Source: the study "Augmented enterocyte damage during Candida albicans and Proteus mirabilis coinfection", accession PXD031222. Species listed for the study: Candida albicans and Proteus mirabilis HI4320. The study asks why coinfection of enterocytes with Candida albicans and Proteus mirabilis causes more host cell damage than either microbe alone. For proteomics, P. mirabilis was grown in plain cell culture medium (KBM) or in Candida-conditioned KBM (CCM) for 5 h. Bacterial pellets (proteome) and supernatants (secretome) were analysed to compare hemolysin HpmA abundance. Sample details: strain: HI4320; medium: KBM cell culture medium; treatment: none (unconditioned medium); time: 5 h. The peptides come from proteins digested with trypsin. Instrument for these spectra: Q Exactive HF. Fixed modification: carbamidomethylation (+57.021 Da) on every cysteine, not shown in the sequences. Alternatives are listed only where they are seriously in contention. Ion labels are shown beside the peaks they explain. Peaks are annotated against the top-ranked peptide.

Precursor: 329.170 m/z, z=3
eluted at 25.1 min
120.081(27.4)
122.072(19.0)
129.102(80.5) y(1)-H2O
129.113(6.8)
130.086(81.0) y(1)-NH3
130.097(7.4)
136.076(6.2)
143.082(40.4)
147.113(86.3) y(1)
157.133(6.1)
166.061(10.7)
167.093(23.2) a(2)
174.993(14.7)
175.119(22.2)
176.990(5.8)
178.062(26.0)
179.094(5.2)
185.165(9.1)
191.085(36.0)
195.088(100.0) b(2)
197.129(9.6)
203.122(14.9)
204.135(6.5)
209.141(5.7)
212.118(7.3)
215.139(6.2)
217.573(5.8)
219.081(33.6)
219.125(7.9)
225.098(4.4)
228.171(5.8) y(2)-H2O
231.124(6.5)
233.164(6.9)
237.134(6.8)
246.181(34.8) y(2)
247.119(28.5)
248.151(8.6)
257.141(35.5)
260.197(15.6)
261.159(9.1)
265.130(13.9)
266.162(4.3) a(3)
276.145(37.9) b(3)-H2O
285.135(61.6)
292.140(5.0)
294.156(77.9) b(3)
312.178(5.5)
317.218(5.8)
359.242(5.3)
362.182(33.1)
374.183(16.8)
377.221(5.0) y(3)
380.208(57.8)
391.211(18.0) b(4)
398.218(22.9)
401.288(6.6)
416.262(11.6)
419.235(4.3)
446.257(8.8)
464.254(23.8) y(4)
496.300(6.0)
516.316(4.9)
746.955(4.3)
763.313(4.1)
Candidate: GHVPMSMVK
Est. probability: 99%
Modified residues: none; Formula: C42H72N12O11S2; Theoretical neutral mass: 984.4885 Da; Explained intensity: 44%; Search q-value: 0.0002; Species: Proteus mirabilis